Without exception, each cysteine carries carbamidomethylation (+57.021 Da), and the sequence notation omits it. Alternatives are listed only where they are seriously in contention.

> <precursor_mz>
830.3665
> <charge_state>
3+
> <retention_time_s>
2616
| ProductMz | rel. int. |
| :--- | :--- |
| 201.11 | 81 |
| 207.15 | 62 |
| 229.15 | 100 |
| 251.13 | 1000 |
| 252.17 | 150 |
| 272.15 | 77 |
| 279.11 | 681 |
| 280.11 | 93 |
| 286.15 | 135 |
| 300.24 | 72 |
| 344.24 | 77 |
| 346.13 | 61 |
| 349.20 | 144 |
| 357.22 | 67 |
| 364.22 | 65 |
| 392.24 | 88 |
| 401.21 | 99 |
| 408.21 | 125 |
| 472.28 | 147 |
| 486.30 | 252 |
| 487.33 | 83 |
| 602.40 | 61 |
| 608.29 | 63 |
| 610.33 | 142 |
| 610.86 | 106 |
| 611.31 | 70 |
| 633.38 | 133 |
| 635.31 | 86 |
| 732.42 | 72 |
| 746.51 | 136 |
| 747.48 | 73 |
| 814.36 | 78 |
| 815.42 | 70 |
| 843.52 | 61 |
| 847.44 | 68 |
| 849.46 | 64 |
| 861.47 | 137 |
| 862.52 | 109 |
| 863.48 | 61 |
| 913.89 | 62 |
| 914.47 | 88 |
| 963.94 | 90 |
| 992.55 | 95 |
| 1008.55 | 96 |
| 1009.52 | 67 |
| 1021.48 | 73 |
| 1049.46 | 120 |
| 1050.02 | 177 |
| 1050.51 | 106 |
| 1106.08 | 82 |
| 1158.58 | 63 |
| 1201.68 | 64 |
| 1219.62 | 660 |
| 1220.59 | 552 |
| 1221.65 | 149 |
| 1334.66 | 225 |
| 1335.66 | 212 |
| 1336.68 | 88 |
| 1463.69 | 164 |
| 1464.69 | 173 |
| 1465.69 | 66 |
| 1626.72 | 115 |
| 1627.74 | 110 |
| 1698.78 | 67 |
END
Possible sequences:
1. DYIGDVEAYEDPNFDLFHSDK (99%)
Chemical formula: C112H153N25O40
Mass error: +2.8 ppm
Matched intensity: 63%
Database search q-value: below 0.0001
Source protein: UDP-glucose/GDP-mannose dehydrogenase (Nmar_0094, A9A133)
Position in protein: 322-342
Order taken from the database: D1-Y2, G4-V6, P12-N13, S19-K21
Assignments: [(251.13, "a2"), (279.11, "b2"), (349.20, "y3"), (364.22, "a3"), (392.24, "b3"), (486.30, "y4"), (487.33, "y4 isotope"), (610.33, "y10++"), (633.38, "y5"), (635.31, "a6"), (746.51, "y6"), (747.48, "y6 isotope"), (843.52, "y7-H2O"), (849.46, "y14++"), (861.47, "y7"), (913.89, "y15++"), (1008.55, "y8"), (1009.52, "y8 isotope"), (1049.46, "y18++"), (1106.08, "y19++"), (1201.68, "y10-H2O"), (1219.62, "y10"), (1220.59, "y10 isotope"), (1334.66, "y11"), (1335.66, "y11 isotope"), (1463.69, "y12"), (1626.72, "y13"), (1627.74, "y13 isotope")]

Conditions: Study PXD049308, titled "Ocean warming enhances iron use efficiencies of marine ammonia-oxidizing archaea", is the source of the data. The sample under study is from Nitrosopumilus maritimus SCM1. Sample details: strain: SCM1; material: whole cells; medium: trace metal clean medium with 1 mM ammonia. Digestion of the proteins employed trypsin. Data were collected on Orbitrap Fusion. Fragment masses are of low resolution, good to about 0.5 m/z.